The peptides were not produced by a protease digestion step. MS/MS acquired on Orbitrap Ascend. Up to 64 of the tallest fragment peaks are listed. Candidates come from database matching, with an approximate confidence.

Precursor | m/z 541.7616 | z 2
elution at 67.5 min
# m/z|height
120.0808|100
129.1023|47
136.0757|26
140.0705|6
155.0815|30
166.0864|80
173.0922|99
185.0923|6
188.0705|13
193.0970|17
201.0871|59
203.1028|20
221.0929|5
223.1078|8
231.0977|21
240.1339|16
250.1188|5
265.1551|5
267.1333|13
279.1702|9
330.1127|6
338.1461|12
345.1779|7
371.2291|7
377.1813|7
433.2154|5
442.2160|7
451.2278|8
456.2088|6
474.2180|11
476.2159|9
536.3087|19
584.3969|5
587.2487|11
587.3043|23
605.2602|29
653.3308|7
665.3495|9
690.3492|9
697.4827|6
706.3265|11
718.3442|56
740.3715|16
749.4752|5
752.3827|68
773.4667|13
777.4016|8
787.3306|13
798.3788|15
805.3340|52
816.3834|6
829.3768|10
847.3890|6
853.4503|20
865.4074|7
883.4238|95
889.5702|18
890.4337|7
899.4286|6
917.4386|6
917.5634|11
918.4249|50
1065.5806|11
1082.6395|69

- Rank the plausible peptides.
  AEHITTYTF (prob. 99%)

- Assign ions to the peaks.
  120.0808 [imm F]; 136.0757 [imm Y]; 166.0864 [y1+]; 173.0922 [a2+]; 201.0871 [b2+]; 267.1333 [y2+]; 338.1461 [b3+]; 433.2154 [b4-H2O+]; 451.2278 [b4+]; 653.3308 [b6+]; 798.3788 [b7-H2O+]; 816.3834 [b7+]; 899.4286 [b8-H2O+]; 917.4386 [b8+]
Another precursor seems to contribute: AEMSEKELF, 2+, precursor 542.26. Ions: 279.1702 [y2+]; 536.3087 [y4+]; 665.3495 [y5+]; 752.3827 [y6+]; 883.4238 [y7+]; 918.4249 [b8+]